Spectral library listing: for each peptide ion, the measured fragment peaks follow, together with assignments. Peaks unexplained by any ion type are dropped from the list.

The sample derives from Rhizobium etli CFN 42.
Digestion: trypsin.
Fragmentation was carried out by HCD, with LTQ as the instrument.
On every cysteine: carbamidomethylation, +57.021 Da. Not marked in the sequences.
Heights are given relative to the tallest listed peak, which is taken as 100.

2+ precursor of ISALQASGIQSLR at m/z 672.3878
```
157.134, 8 (AL-CO internal)
173.129, 7 (a2)
175.119, 21 (y1)
183.113, 14 (b2-H2O)
185.129, 8 (AL internal)
201.124, 10 (b2)
242.151, 15 (LQ internal)
254.150, 56 (b3-H2O)
272.160, 27 (b3)
313.188, 10 (ALQ internal)
357.250, 12 (a4)
375.236, 9 (y3)
385.246, 8 (b4)
400.220, 10 (SALQ internal)
471.260, 14 (y9-H2O^2)
503.299, 11 (y4)
616.378, 6 (y5)
760.433, 70 (y7)
831.470, 100 (y8)
942.505, 15 (y9-NH3)
959.529, 93 (y9)
1056.577, 7 (b11)
1072.614, 23 (y10)
1143.653, 15 (y11)
1230.685, 11 (y12)
```
ID confidence: 0.99

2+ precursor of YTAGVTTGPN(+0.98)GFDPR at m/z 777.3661
```
136.076, 8 (imm. Y)
175.119, 7 (y1)
228.135, 2 (AGV internal)
230.114, 4 (TAG internal)
237.124, 6 (a2)
247.109, 10 (b2-H2O)
255.146, 2 (y2-NH3)
265.119, 6 (b2)
272.172, 100 (y2)
318.146, 5 (b3-H2O)
329.183, 5 (TAGV internal)
365.182, 2 (a4)
375.167, 2 (b4-H2O)
393.177, 5 (b4)
464.252, 6 (a5)
474.236, 3 (b5-H2O)
492.247, 3 (b5)
532.206, 4 (PN(+0.98)GFD internal)
575.282, 1 (b6-H2O)
591.290, 10 (y5)
706.316, 4 (y6)
803.370, 9 (y7)
860.392, 13 (y8)
961.439, 13 (y9)
1062.486, 24 (y10)
1161.549, 3 (y11)
1218.576, 6 (y12)
1289.616, 6 (y13)
```
ID confidence: 0.99

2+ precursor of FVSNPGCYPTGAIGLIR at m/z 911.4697
```
120.081, 17 (imm. F)
175.119, 33 (y1)
219.150, 22 (a2)
247.145, 17 (b2)
315.113, 14 (PGC internal)
334.176, 7 (b3)
458.310, 9 (y4)
478.177, 7 (PGCY internal)
687.865, 32 (y13^2)
897.553, 100 (y9)
1060.617, 36 (y10)
1220.649, 17 (y11)
1277.673, 21 (y12)
1374.723, 67 (y13)
1575.797, 9 (y15)
```
ID confidence: 0.99